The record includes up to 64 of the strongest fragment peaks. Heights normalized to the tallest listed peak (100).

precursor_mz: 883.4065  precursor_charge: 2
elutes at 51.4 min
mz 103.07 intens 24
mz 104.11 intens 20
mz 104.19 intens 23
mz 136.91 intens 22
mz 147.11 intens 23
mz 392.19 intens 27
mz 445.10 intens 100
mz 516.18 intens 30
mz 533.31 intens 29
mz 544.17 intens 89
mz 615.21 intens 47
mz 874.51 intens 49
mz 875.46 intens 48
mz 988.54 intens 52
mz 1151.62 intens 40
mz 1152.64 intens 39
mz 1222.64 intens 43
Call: C(pyrocam)ADDVAYINVETKER
Est. probability: 35%
Interpreted peaks:
y4: 533.31
y7: 875.46
y8: 988.54
y9: 1151.62
y10: 1222.64
b4: 445.10
b5: 544.17
b6: 615.21
a5: 516.18

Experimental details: Sample origin: Homo sapiens. The sample: run type: fraction series; material: kidney cortex biopsy, pooled; fraction: gel slice 22. The enzyme used for digestion was trypsin. Acquired on Q Exactive HF.